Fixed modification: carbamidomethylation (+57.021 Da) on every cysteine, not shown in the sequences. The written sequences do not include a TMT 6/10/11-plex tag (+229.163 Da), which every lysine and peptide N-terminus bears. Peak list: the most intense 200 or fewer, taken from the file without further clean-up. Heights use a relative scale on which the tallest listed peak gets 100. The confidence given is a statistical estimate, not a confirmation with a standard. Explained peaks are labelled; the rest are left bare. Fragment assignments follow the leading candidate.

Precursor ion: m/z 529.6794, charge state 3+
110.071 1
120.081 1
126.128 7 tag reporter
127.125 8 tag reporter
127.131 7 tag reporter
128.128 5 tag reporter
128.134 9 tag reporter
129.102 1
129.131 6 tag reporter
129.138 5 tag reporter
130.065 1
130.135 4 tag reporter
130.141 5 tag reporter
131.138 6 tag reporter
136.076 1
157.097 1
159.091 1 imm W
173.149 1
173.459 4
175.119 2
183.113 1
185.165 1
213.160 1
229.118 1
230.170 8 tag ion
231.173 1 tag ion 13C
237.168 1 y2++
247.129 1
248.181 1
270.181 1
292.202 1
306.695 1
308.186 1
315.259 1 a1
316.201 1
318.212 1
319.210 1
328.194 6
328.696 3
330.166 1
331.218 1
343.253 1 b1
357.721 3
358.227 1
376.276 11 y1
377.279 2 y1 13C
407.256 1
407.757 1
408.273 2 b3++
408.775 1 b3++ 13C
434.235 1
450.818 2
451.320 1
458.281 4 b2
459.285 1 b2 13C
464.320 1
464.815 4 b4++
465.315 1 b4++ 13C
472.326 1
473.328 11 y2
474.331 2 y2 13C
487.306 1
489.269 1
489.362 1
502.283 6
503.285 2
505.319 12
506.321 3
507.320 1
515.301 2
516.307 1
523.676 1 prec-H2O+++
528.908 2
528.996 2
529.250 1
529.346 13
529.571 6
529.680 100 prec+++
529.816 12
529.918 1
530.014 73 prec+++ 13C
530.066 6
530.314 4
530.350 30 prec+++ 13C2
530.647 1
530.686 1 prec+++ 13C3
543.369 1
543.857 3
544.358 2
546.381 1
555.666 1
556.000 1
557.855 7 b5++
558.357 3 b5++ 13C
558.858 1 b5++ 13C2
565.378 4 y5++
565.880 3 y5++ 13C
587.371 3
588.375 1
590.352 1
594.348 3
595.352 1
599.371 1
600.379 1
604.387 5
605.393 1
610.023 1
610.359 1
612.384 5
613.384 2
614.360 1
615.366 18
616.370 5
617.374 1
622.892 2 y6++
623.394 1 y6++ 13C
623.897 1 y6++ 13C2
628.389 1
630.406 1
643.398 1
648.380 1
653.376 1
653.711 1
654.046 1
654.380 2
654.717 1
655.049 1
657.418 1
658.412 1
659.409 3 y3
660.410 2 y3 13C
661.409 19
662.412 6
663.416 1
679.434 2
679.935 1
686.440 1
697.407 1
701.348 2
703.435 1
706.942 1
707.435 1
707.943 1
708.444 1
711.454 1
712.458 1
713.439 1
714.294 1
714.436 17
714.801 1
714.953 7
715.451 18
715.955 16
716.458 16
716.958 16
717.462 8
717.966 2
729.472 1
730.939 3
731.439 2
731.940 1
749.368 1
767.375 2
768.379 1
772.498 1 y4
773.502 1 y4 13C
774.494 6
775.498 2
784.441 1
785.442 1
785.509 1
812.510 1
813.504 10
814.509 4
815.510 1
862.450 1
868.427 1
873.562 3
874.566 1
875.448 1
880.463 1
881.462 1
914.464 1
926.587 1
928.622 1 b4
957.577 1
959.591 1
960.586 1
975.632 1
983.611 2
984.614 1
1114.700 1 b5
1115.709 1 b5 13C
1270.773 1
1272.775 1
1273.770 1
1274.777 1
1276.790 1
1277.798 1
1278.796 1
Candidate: LDKIWPK
ID confidence: 60%
Lower-ranked matches: IDKIWPK (confidence 35%)
These differ only by I and L, which have the same mass.
Measured neutral mass: 1586.016 Da
Probable second peptide in the scan: GTNIVVLGVEK, charge 3, m/z 529.67; its peaks: 502.283 b3; 505.319 y2; 604.387 y3; 615.366 b4; 661.409 y4; 714.436 b5; 774.494 y5; 813.504 b6; 873.562 y6; 926.587 b7; 983.611 b8

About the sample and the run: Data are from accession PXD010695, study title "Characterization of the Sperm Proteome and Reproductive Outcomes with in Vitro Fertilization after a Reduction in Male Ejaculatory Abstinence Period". Source organism: Homo sapiens. Sample conditions: material: sperm from semen; clinical group: normal. Digestion protease: trypsin. These are HCD spectra acquired on Orbitrap Fusion.